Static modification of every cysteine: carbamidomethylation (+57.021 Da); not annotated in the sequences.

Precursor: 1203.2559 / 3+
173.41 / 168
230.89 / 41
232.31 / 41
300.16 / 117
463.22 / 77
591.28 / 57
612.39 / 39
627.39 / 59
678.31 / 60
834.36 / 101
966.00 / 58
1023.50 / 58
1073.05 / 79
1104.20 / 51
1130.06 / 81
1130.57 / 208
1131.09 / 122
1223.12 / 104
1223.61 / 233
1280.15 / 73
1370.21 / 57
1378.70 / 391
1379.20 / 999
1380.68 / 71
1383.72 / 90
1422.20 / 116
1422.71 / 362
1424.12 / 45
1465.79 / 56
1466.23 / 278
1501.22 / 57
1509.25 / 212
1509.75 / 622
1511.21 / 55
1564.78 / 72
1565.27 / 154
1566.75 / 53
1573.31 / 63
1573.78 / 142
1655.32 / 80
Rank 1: GEIYQSSSPTLWDVDFQTAVAQAELEDRPVAGK [90%]
Modifications: none
Elemental formula: C159H243N41O55
Calculated mass: 3606.7478 Da
Matched intensity: 70%
Cleavages seen: 10 of 32
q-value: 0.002
Protein: Valine--tRNA ligase (valS, A0A0D8FVX9)
Observed mass: 3606.746 Da
Order not fixed by the main ion series: G1-I3, P9-L11, D13-V20, A21-D27, R28-K33
Fragment ions:
300.16 → b3
463.22 → b4
591.28 → b5
627.39 → y6
678.31 → b6
834.36 → b8-H2O
1130.06 → y21 2+
1130.57 → y21 2+ isotope
1223.12 → y22 2+
1223.61 → y22 2+ isotope
1370.21 → y25-NH3 2+
1378.70 → y25 2+
1379.20 → y25 2+ isotope
1383.72 → y13
1422.20 → y26 2+
1422.71 → y26 2+ isotope
1465.79 → y14-NH3
1509.25 → y28 2+
1509.75 → y28 2+ isotope
1564.78 → y29-NH3 2+

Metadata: Sample origin: Ferrimicrobium acidiphilum DSM 19497. Experimental condition: strain: DSM 19497; material: cells. Cleaved with trypsin. The instrument in this experiment was Orbitrap Fusion; ions were fragmented by HCD.